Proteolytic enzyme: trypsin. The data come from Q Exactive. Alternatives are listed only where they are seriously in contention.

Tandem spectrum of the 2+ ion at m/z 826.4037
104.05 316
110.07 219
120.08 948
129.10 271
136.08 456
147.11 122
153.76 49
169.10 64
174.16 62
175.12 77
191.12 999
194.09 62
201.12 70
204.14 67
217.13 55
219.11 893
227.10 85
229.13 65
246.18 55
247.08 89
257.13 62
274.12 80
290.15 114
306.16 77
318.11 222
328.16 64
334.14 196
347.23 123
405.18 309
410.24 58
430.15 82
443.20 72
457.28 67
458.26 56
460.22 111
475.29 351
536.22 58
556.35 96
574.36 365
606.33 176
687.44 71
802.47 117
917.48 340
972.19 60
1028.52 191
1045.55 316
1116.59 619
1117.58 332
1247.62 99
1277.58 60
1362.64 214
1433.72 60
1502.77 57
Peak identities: imm M 104.05 | imm F 120.08 | y1-18 129.10 | y1 147.11 | a2 191.12 | int(TV) 201.12 | b2 219.11 | y2 246.18 | int(DM) 247.08 | b3 290.15 | int(ADM) 318.11 | int(FAD) 334.14 | y3 347.23 | b4 405.18 | y4-18 457.28 | y4-17 458.26 | y4 475.29 | b5 536.22 | y5-18 556.35 | y5 574.36 | y6 687.44 | y7 802.47 | y9-17 1028.52 | y9 1045.55 | y10 1116.59 | y11 1247.62
Putative peptide: AFADMAQDDIVQTVK (confidence 99%)
Modifications: none; Precursor error: +0.3 ppm; Share of listed intensity explained: 69%; Bond coverage: 12 of 14; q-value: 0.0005; Residues whose order the peaks leave open: A1-F2, Q7-D8